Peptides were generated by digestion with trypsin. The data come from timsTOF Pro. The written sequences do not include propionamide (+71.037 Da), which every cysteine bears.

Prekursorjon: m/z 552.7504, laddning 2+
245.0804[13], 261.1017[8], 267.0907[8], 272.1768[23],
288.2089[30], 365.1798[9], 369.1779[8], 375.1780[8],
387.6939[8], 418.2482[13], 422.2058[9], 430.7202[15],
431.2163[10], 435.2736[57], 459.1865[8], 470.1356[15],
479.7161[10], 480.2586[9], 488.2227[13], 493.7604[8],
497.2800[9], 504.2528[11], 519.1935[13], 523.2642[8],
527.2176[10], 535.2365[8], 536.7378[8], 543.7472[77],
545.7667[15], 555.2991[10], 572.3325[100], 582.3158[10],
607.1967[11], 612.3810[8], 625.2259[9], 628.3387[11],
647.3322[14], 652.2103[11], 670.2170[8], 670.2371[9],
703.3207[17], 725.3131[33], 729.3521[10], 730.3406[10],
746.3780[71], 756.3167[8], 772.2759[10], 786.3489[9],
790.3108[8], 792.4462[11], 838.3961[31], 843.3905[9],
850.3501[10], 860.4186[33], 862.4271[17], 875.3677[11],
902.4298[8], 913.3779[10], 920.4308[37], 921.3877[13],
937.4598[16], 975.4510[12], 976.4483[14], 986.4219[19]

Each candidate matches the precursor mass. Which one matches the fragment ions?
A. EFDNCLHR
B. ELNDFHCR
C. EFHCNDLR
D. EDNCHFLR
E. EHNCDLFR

Answer: D
A count of matched b and y ions gives 2 for A, 3 for B, 2 for C, 9 for D and 5 for E.

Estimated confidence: near certain, 99%
Peak identities:
245.08	b2
365.18	y5-NH3²⁺
418.25	y3-NH3
422.21	y6-NH3²⁺
430.72	y6²⁺
435.27	y3
479.72	y7-NH3²⁺
488.22	y7²⁺
543.75	precursor-H2O²⁺
555.30	y4-NH3
572.33	y4
652.21	b5-H2O
670.22	b5
729.35	y5-NH3
746.38	y5
843.39	y6-NH3
860.42	y6
975.45	y7
976.45	y7 isotope